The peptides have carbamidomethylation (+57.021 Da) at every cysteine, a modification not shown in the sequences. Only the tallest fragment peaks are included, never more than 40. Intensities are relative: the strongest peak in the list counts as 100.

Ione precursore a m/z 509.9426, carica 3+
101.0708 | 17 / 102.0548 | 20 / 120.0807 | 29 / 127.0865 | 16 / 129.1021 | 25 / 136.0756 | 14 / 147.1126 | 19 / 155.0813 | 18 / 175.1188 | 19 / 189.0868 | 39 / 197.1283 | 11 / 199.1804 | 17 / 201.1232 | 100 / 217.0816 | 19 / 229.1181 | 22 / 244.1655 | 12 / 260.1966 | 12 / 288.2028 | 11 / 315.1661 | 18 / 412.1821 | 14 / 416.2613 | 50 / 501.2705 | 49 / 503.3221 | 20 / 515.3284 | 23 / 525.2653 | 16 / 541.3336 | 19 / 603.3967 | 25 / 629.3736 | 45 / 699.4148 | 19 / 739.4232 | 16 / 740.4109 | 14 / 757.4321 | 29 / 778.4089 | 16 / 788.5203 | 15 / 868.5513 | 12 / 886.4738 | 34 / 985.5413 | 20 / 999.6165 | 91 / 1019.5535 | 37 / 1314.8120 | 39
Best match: DINSLVEQNVQLR - very high
Monoisotopic mass: 1526.8053 Da
Precursor error: +0.5 ppm
Intensity explained: 44%
Cleavages seen: 9 of 12
Precursor neutral mass: 1526.806 Da
Order taken from the database: D1-I2, N3-L5
Marked peaks:
101.0708 | 17 <imm(Q)> / 102.0548 | 20 <imm(E)> / 120.0807 | 29 <unknown> / 127.0865 | 16 <unknown> / 129.1021 | 25 <unknown> / 136.0756 | 14 <unknown> / 147.1126 | 19 <unknown> / 155.0813 | 18 <unknown> / 175.1188 | 19 <y1+> / 189.0868 | 39 <unknown> / 197.1283 | 11 <unknown> / 199.1804 | 17 <unknown> / 201.1232 | 100 <a2+> / 217.0816 | 19 <unknown> / 229.1181 | 22 <b2+> / 244.1655 | 12 <unknown> / 260.1966 | 12 <unknown> / 288.2028 | 11 <y2+> / 315.1661 | 18 <a3+> / 412.1821 | 14 <b4-H2O+> / 416.2613 | 50 <y3+> / 501.2705 | 49 <unknown> / 503.3221 | 20 <unknown> / 515.3284 | 23 <y4+> / 525.2653 | 16 <b5-H2O+> / 541.3336 | 19 <unknown> / 603.3967 | 25 <unknown> / 629.3736 | 45 <y5+> / 699.4148 | 19 <unknown> / 739.4232 | 16 <unknown> / 740.4109 | 14 <y6-NH3+> / 757.4321 | 29 <y6+> / 778.4089 | 16 <unknown> / 788.5203 | 15 <unknown> / 868.5513 | 12 <unknown> / 886.4738 | 34 <y7+> / 985.5413 | 20 <y8+> / 999.6165 | 91 <unknown> / 1019.5535 | 37 <unknown> / 1314.8120 | 39 <unknown>

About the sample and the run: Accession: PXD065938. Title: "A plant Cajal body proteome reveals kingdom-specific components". The biological material was derived from Nicotiana benthamiana. The sample: material: leaf nuclear fractions and isolated Cajal bodies; extract: fluorescence-activated sorted nuclei and particles, crosslink reversed; method: label-free, Orbitrap Exploris 480, top20 HCD; pooled peak list. Proteins were cut into peptides with trypsin. The peak lists were processed by MaxQuant, which moves fragments of known charge to their 1+ m/z.